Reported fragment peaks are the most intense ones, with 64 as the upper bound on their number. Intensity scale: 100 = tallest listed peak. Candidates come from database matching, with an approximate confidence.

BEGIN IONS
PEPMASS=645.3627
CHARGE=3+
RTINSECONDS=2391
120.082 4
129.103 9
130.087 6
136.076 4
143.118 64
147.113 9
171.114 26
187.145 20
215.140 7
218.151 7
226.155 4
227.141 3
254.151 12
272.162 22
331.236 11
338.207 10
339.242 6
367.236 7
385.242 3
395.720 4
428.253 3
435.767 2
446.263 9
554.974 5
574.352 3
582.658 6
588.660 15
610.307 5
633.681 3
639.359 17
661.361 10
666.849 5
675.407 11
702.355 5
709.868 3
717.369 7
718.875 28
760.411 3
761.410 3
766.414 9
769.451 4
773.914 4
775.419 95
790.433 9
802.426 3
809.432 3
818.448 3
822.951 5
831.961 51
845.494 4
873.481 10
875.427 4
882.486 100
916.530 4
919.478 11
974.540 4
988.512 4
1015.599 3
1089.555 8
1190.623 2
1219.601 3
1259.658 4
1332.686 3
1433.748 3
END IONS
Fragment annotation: 147.11 (y1 +K); 218.15 (y2 +A); 331.24 (y3 +L); 446.26 (y4 +D); 675.41 (y6 +TK); 338.21 (y6++); 790.43 (y7 +D); 395.72 (y7++); 919.48 (y8 +E); 661.36 (y11++ +RFV); 718.88 (y12++ +D); 775.42 (y13++ +L); 831.96 (y14++ +I); 554.97 (y14+++); 882.49 (y15++ +T); 588.66 (y15+++); 171.11 (b2 +GL); 272.16 (b3 +T); 385.24 (b4 +I); 916.53 (b8); 1015.60 (b9 +V); 1259.66 (b11 +ED); 802.43 (b14++ +TKD); 129.10 (y1-H2O); 130.09 (y1-NH3); 428.25 (y4-H2O); 709.87 (y12-H2O++); 766.41 (y13-H2O++); 822.95 (y14-H2O++); 873.48 (y15-H2O++); 254.15 (b3-H2O); 367.24 (b4-H2O); 143.12 (a2); 639.36 (precursor-H2O+++); 187.15 (internal-LT-CO); 215.14 (internal-LT); 120.08 (imm F)
Suggested sequence: GLTILDRFVEDTKDLAK
P(correct): 99%
Other contenders: none
Chemical formula: C86H144N22O28 | Precursor mass error: +7.3 ppm | Intensity explained: 85% | Cleavages seen: 13 of 16 | Protein match: Translation initiation factor IF-3 (infC, Q728R6) | Location: 138-154 | Taxon: Nitratidesulfovibrio vulgaris | Neutral mass: 1933.066 Da | Stretches of unproven order: G1-L2, R7-F8, T12-K13

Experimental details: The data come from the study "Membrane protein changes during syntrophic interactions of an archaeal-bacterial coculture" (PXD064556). Species in the dataset: Nitratidesulfovibrio vulgaris str. Hildenborough and Methanococcus maripaludis S2. The sample: material: whole cells; medium: CCMA medium, anaerobic, 37 °C; time: stationary phase. Digested with trypsin. Fragment spectra were generated by HCD and measured on Orbitrap Exploris 480.